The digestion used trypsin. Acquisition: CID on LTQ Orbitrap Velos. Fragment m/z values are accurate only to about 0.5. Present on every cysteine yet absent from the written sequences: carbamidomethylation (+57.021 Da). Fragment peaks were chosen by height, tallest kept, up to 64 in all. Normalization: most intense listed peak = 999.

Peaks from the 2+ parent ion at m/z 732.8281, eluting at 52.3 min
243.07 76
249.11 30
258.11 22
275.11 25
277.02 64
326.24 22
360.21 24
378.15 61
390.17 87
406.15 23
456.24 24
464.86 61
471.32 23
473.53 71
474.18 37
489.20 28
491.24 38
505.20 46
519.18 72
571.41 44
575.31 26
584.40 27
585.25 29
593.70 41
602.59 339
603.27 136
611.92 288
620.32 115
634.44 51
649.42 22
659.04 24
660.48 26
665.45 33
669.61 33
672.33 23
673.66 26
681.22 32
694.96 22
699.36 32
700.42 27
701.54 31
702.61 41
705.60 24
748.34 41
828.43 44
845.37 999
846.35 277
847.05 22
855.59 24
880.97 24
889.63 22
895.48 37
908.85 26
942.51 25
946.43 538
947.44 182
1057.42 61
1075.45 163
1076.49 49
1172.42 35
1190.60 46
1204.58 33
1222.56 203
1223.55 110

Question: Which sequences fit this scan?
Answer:
- LEFETPNEDDQK (0.99)

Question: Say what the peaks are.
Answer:
- y7+, 845.37
- y8+, 946.43
- y10++, 611.92
- y7+ isotope, 846.35
- y10+, 1222.56
- y8+ isotope, 947.44
- y9+ or b9+, 1075.45
- b5+, 620.32
- y10+ isotope, 1223.55
- y3+ or b3+, 390.17
- b2+, 243.07
- b4+, 519.18
- y4+, 505.20
- b10+, 1190.60
- y7-NH3+, 828.43
- y6+, 748.34
- a4+, 491.24
- b10-H2O+, 1172.42
- y10-H2O+, 1204.58
- b6-H2O+, 699.36
- y2+, 275.11
- b8-H2O+, 942.51
- y2-NH3+, 258.11

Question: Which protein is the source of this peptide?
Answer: Membrane lipoprotein (mhp640, Q5ZZR7, Mesomycoplasma hyopneumoniae), residues 103 to 114.

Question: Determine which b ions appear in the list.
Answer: b2, b4, b5 and b10.

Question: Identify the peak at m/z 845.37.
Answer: What appears at m/z 845.37 is y7+, namely the last 7 residues (PNEDDQK), charge 1+.

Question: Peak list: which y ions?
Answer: y2, y4, y6, y7, y8 and y10.